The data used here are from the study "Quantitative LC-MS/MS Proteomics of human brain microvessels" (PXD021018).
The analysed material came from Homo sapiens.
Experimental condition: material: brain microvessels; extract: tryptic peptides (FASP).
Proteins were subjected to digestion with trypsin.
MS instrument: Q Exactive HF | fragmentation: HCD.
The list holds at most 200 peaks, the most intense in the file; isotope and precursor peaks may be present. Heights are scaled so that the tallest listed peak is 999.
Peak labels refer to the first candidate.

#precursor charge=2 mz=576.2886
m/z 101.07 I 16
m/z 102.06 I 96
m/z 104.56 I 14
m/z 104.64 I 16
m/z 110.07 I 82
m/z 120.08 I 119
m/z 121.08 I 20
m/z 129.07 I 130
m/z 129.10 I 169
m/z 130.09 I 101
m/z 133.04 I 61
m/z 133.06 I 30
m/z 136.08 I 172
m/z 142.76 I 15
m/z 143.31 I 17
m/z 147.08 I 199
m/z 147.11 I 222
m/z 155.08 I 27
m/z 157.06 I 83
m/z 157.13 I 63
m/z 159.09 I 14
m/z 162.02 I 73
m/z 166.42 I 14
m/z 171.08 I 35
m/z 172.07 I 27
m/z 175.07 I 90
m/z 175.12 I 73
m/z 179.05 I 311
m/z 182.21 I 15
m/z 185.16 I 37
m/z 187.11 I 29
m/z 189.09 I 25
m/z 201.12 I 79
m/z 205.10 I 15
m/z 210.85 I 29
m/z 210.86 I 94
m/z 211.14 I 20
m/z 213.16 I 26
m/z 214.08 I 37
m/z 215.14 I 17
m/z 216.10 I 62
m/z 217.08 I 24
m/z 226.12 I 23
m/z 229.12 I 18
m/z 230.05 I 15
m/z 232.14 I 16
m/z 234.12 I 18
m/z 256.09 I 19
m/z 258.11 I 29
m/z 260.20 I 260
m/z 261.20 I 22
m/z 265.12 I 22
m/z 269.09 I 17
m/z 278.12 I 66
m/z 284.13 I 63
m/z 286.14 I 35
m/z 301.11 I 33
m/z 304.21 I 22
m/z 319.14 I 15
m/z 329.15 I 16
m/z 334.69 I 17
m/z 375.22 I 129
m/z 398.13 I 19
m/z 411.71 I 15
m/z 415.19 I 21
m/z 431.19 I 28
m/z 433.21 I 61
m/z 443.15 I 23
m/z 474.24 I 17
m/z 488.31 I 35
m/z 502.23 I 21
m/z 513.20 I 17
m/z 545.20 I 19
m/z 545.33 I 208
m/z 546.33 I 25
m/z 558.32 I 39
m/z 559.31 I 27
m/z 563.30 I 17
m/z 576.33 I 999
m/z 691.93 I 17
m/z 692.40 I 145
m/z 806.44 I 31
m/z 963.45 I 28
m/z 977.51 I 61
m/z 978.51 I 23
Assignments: y1 at 147.11, y2 at 260.20, y3 at 375.22, y4 at 488.31, y5 at 545.33, y6 at 692.40, y7 at 806.44, y9 at 977.51, b2 at 175.07, y1-H2O at 129.10, y1-NH3 at 130.09, b2-H2O at 157.06, b3-H2O at 214.08, b5-NH3 at 443.15, a2 at 147.08, internal-GLD at 286.14, internal-NFG at 319.14, internal-FGLD at 433.21, immonium F at 120.08, immonium F isotope at 121.08, y2 isotope at 261.20, y5 isotope at 546.33, y9 isotope at 978.51
Matches: {"SSGNNFGLDLK": "near certain, 99%"}
Chemical formula: C49H78N14O18 | Monoisotopic mass: 1150.5619 Da | Species: Homo sapiens | Cleavage: one end was not made by the enzyme | Residues whose order the peaks leave open: G3-N4